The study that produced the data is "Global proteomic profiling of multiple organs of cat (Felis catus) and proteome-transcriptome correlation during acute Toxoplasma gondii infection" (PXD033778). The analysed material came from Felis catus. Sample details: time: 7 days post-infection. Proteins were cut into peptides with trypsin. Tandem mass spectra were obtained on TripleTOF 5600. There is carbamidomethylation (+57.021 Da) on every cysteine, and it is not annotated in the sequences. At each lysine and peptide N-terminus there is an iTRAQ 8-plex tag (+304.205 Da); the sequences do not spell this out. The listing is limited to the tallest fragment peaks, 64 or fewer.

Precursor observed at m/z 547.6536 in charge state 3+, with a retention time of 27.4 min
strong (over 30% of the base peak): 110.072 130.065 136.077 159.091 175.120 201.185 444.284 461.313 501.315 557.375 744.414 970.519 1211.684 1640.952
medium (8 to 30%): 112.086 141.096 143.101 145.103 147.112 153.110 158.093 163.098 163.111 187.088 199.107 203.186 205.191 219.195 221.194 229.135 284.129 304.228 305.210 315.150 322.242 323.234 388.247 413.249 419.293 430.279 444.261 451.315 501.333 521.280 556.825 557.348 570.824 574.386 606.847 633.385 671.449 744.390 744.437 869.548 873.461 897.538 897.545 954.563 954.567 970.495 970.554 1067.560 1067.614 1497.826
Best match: RIPPEGWAALAR (99%)
Mods: only the fixed ones; Elemental formula: C68[13C]7H121N22[15N]O18; Calculated monoisotopic mass: 1639.9465 Da; Error: -4.6 ppm; Explained intensity: 47%; Cleavages seen: 9 of 11; From protein: Glyoxylate and hydroxypyruvate reductase (GRHPR, A0ABI7WNE2); Location: 78-89; Species: Felis catus; Order not shown by the fragments: A9-A11
Marked peaks:
- 175.12: y1
- 430.28: y4
- 501.32: y5
- 744.41: y7
- 873.46: y8
- 970.52: y9
- 1067.56: y10
- 461.31: b1
- 671.45: b3
- 897.55: b5
- 954.57: b6
- 570.82: b7^2+
- 1211.68: b8
- 158.09: y1-NH3
- 413.25: y4-NH3
- 557.38: b2-NH3
- 869.55: a5
- 1640.95: precursor
- 112.09: imm(R-NH3)
- 159.09: imm(W)
- 305.21: intact tag